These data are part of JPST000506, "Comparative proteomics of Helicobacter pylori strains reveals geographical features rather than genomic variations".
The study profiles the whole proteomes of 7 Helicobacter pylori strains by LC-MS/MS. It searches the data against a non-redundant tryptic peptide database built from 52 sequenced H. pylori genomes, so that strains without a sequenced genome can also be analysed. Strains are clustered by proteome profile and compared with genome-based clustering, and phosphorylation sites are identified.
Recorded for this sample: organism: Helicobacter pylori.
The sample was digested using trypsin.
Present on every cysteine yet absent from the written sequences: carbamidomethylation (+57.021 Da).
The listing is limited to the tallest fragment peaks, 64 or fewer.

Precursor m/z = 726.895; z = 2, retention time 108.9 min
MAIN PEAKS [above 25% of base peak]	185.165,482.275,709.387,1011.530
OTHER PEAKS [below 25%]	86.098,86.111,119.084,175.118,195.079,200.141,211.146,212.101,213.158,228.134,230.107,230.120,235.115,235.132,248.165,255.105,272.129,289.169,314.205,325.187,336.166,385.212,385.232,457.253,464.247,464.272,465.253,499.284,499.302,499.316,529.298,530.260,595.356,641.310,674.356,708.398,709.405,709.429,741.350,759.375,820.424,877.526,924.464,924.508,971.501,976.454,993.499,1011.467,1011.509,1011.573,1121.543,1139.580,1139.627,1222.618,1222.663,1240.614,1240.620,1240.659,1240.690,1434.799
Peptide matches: {"VITQSSQNLPHTK": "confident"}
Modified residues: none
Elemental formula: C62H105N19O21
Matched intensity: 55%
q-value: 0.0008
Stretches of unproven order: V1-I2, S6-Q7, T12-K13
Marked peaks:
  248.17 y2
  385.21 y3
  482.28 y4
  595.36 y5
  709.41 y6
  924.51 y8
  1011.53 y9
  1139.58 y10
  1240.62 y11
  213.16 b2
  314.21 b3
  529.30 b5
  971.50 b9
  465.25 y4-NH3
  820.42 y7-NH3
  993.50 y9-H2O
  1222.62 y11-H2O
  185.17 a2
  200.14 int(NL-CO)
  211.15 int(LP)
  228.13 int(NL)
  325.19 int(NLP)
  336.17 int(PHT)
  86.10 imm(L/I)